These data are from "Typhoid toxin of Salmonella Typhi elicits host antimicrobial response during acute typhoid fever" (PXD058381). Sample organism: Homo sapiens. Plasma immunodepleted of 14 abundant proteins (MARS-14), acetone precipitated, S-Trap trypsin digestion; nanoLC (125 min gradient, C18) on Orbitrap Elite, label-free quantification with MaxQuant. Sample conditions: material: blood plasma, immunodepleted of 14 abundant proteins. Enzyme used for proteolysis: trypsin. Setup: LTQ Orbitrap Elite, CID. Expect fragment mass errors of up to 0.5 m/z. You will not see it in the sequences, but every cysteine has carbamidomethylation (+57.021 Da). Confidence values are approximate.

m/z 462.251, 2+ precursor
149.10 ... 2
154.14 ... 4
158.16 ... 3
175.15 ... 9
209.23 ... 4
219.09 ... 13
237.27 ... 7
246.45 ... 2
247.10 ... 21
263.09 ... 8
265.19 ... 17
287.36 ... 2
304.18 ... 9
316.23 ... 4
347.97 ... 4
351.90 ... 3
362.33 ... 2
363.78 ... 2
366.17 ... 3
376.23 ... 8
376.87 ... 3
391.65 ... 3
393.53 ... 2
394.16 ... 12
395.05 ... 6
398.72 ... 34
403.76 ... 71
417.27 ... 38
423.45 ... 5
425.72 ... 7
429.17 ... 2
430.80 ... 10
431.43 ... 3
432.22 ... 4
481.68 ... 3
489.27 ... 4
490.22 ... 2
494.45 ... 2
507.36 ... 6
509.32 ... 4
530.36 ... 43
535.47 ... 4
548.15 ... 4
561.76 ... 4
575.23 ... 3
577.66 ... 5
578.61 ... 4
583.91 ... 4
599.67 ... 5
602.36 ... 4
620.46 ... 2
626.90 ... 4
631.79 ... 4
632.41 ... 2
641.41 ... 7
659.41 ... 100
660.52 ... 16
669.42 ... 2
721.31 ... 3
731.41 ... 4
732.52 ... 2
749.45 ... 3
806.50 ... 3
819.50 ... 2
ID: (+27.99)-VHELIER (90%)
Molecular formula: C40H66N12O13
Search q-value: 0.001
Source protein: Apolipoprotein B-100 (APOB, P04114)
Protein positions: 2341-2347
Precursor neutral mass: 922.487 Da
Residues the ladder does not order: none
Fragment matches: y1-NH3 = 158.16 | y1 = 175.15 | b2-H2O = 247.10 | b2 = 265.19 | y2 = 304.18 | a3 = 366.17 | b3-H2O = 376.23 | b3 = 394.16 | y6²⁺ = 398.72 | y3 = 417.27 | b4-H2O = 489.27 | b4 = 507.36 | y4 = 530.36 | b5-H2O = 602.36 | b5 = 620.46 | y5-H2O = 641.41 | y5 = 659.41 | y5 iso1 = 660.52 | b6-H2O = 731.41 | b6-H2O iso1 = 732.52 | b6 = 749.45